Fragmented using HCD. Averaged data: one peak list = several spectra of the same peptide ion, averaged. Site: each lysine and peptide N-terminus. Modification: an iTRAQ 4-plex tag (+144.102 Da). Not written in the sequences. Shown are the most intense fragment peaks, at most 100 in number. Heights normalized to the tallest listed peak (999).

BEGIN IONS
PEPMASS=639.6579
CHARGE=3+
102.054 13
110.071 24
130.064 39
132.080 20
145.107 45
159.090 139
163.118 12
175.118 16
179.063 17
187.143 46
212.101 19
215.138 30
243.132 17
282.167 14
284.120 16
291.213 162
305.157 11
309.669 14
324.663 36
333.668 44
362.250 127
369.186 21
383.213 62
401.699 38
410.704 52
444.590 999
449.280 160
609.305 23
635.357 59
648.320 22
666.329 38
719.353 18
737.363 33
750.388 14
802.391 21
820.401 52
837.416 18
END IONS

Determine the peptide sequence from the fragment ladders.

The precursor appears at m/z 639.6579 with charge 3+; its neutral mass is 1915.952 Da.

y fragments, read from the C-terminus, starting with one water and one proton (19.018):
y1 291.213: +272.195 = K(+144.10)
y2 362.250: +71.037 = A
y3 449.280: +87.030 = S
y4 635.357: +186.077 = W
y5 750.388: +115.031 = D
y6 837.416: +87.028 = S
From: last y ion; to: whole peptide (MH+); difference: 1079.54 = a gap of unknown composition

Series: b; read from: N-terminus; start: a proton (1.007):
b1 282.167: +281.160 = H with the terminal +144.10
b2 383.213: +101.046 = T
b4 609.305: +226.092 = maybe E + P; order not shown
b5 666.329: +57.024 = G
b6 737.363: +71.034 = A

b 737.363 plus y 837.416 differs from the neutral mass plus two protons by 343.19 = a gap of unknown composition

What the steps support is HT[226.092 Da]GA[343.19 Da]SDWSAK; they leave the rest open.

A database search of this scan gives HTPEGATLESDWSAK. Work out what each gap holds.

PE weighs 226.095, for the gap of 226.092.
TLE weighs 343.174, for the gap of 343.19.
The peptide's calculated mass is 1915.952 Da.

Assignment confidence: 99%
Annotated peaks: 102.054 (imm E), 110.071 (imm H), 145.107 (intact tag), 159.090 (imm W), 187.143 (internal TL-CO), 215.138 (internal TL), 243.132 (internal LE), 282.167 (b1+), 284.120 (internal PEG), 291.213 (y1+), 305.157 (b4++), 309.669 (y4-NH3++), 324.663 (b5-H2O++), 333.668 (b5++), 362.250 (y2+), 369.186 (b6++), 383.213 (b2+), 410.704 (b7-H2O++), 449.280 (y3+), 609.305 (b4+), 635.357 (y4+), 648.320 (b5-H2O+), 666.329 (b5+), 719.353 (y12++), 737.363 (b6+), 750.388 (y5+), 820.401 (b7-H2O+), 837.416 (y6+)